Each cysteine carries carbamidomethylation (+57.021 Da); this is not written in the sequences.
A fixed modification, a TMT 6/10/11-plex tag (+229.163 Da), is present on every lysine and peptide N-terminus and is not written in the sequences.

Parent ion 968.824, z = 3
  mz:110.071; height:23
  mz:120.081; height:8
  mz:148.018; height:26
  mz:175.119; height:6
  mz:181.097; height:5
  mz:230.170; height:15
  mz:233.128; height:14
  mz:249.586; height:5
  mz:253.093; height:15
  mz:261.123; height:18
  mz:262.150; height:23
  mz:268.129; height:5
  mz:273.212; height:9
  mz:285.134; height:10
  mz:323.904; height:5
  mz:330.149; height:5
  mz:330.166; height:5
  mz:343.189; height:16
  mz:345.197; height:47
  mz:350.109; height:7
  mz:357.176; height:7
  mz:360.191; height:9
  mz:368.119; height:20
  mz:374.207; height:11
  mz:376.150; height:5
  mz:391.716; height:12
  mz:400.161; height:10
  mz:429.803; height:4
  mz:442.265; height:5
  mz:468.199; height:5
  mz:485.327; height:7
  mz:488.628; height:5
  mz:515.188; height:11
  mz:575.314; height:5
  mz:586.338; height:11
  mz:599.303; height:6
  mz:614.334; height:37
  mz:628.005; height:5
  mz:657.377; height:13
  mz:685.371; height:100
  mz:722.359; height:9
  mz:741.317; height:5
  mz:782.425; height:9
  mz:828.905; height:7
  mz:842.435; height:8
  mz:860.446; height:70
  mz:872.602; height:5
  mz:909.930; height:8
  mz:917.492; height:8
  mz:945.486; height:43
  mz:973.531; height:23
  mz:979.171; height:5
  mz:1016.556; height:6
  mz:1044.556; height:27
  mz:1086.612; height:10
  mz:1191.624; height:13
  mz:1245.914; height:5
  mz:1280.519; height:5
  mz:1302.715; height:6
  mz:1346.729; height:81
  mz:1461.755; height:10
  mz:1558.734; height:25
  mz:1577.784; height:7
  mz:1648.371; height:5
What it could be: {"DPTAAPYVFHDDPYLIPTSALESR": "almost certain"}
Calculated monoisotopic mass: 2903.4544 Da; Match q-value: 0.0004; From protein: Small ribosomal subunit protein mS39 (Ptcd3, Q14C51); Location: 82-105; Taxon: Mus musculus; Measured neutral mass: 2903.450 Da; Order not shown by the fragments: P2-A4, H10-D11, P13-Y14, P17-S19, A20-E22
Peak annotations: b5 685.371; y12 1346.729; y8 860.446; b1 345.197; b7 945.486; b4 614.334; b8 1044.556; b12 1558.734; y9 973.531; imm. H 110.071; y2 262.150; int HDD 368.119; int PY 261.123; cleaved tag 230.170; int HD 253.093; int PY-CO 233.128; b9 1191.624; a5 657.377; int FHDD 515.188; a4 586.338; int PYL 374.207; int FHD 400.161; y10 1086.612; int FH 285.134; y13 1461.755; b11^2 722.359; b6 782.425; int PYV 360.191; imm. F 120.081; a7 917.492; b14^2 909.930; y8-H2O 842.435; int PTSA 357.176; a8 1016.556; int PTSALE 599.303; y1 175.119; int LES 330.166; y5 575.314; int DPY 376.150

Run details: Derived from Mus musculus. Sample details: strain: C57BL/6J; genotype: wild type. Digestion was done with trypsin. The mass spectrometer used for acquisition was Orbitrap Fusion Lumos.